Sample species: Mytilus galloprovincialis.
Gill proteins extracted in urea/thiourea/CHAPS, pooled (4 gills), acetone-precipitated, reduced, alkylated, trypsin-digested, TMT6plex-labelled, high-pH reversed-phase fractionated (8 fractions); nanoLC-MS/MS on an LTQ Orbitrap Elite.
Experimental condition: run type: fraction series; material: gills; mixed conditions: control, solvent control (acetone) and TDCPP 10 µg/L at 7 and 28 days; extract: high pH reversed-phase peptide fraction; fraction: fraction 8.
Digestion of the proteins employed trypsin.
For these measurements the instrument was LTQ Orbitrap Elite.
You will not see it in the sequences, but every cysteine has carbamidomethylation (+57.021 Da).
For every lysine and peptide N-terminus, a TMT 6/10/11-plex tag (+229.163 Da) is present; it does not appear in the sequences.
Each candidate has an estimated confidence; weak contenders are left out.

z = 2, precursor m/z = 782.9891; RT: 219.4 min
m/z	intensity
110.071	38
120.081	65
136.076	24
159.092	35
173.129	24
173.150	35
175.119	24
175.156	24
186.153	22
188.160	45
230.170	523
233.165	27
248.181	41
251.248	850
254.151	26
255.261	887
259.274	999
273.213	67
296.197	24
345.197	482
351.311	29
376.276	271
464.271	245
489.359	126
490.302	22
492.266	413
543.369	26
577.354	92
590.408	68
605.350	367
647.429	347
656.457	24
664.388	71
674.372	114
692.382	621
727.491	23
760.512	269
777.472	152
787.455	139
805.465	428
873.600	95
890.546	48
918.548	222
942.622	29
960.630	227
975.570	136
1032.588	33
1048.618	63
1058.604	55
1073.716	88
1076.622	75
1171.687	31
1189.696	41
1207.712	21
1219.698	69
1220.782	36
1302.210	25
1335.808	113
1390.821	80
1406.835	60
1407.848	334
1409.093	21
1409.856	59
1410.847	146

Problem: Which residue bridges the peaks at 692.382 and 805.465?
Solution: With a residue mass of 113.084, leucine or isoleucine (L/I) matches the gap of 113.083.

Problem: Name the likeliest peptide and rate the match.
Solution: DFLSLLGTLK
ID confidence: firm

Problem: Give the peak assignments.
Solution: 120.081 = imm. F, 230.170 = tag ion, 345.197 = b1, 376.276 = y1, 464.271 = a2, 489.359 = y2, 492.266 = b2, 577.354 = a3, 590.408 = y3, 605.350 = b3, 647.429 = y4, 664.388 = a4, 674.372 = b4-18, 692.382 = b4, 760.512 = y5, 777.472 = a5, 787.455 = b5-18, 805.465 = b5, 873.600 = y6, 918.548 = b6, 942.622 = y7-18, 960.630 = y7, 975.570 = b7, 1048.618 = a8, 1058.604 = b8-18, 1073.716 = y8, 1076.622 = b8, 1171.687 = b9-18, 1189.696 = b9, 1220.782 = y9

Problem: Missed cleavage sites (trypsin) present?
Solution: Count: 0.